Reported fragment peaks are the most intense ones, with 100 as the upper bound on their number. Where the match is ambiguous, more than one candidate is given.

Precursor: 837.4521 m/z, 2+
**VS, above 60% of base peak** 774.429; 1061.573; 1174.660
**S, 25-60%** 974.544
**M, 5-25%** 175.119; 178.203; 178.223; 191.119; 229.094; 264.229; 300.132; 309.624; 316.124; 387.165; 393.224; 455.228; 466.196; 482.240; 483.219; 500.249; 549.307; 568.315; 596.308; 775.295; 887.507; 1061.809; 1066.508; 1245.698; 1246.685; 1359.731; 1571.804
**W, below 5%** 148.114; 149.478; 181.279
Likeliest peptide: LSNNALSSLPQGVFAR
Est. probability: 99%
Modifications: none
Elemental formula: C73H120N22O23
Monoisotopic mass: 1672.8897 Da
Share of listed intensity explained: 75%
Taxon: Macaca mulatta
Order not shown by the fragments: L1-N3, P10-Q11, G12-V13, F14-A15
Ion assignments: 175.119 [y1]; 393.224 [y3]; 549.307 [y5]; 774.429 [y7]; 887.507 [y8]; 974.544 [y9]; 1061.573 [y10]; 1174.660 [y11]; 1245.698 [y12]; 1359.731 [y13]; 500.249 [b5]; 482.240 [b5-H2O]; 483.219 [b5-NH3]; 596.308 [b6-NH3]; 229.094 [int NN]; 300.132 [int NNA]; 316.124 [int SNN]; 387.165 [int SNNA]

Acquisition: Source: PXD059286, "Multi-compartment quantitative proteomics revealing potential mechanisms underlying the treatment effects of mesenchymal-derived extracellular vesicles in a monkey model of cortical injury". Sample from Macaca mulatta. High Select depletion of abundant plasma proteins, detergent-cocktail extraction, precipitation and on-pellet trypsin digestion (SEPOD); nano-LC on 65 cm CSH C18 column, 180 min gradient, Orbitrap Fusion Lumos DDA, 240k MS1, HCD MS2 in Orbitrap. Conditions of this sample: material: depleted plasma; health: cortical injury of primary motor cortex; time: 14 days after injury (before second infusion). Enzymatic digestion was performed using trypsin. Instrument and fragmentation method: Orbitrap Fusion Lumos, HCD.